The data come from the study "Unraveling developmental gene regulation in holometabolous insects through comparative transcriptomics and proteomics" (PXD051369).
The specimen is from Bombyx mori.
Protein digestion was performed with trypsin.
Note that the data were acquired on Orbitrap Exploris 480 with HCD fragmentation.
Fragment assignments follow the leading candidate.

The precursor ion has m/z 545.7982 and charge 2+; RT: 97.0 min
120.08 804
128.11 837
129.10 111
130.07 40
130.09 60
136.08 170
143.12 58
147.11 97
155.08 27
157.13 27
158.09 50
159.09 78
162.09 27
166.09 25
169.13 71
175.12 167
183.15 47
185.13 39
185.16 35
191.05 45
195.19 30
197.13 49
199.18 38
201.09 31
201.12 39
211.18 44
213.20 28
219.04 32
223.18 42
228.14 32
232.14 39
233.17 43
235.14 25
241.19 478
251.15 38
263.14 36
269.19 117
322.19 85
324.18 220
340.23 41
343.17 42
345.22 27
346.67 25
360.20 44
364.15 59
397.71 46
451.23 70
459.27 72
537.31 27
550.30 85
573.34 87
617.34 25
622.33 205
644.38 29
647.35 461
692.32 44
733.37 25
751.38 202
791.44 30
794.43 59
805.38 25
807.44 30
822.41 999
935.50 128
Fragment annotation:
  175.12 y1
  232.14 y2
  360.20 y3
  459.27 y4
  622.33 y5
  751.38 y6
  822.41 y7
  935.50 y8
  269.19 b2
  340.23 b3
  158.09 y1-NH3
  343.17 y3-NH3
  733.37 y6-H2O
  805.38 y7-NH3
  128.11 a1
  241.19 a2
  157.13 internal-IA-CO
  185.13 internal-IA
  201.09 internal-AE
  228.14 internal-VQ
  235.14 internal-YV-CO
  263.14 internal-YV
  364.15 internal-AEY
  136.08 imm(Y)
Peptide call: [+42.0106]-LIAEYVQGR (high, 85%)
Modified residues: acetylation on the N-terminus; Monoisotopic mass: 1089.5819 Da; Precursor mass error: -0.0 ppm; Intensity explained: 54%; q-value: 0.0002; Taxon: Bombyx mori; Order taken from the database: none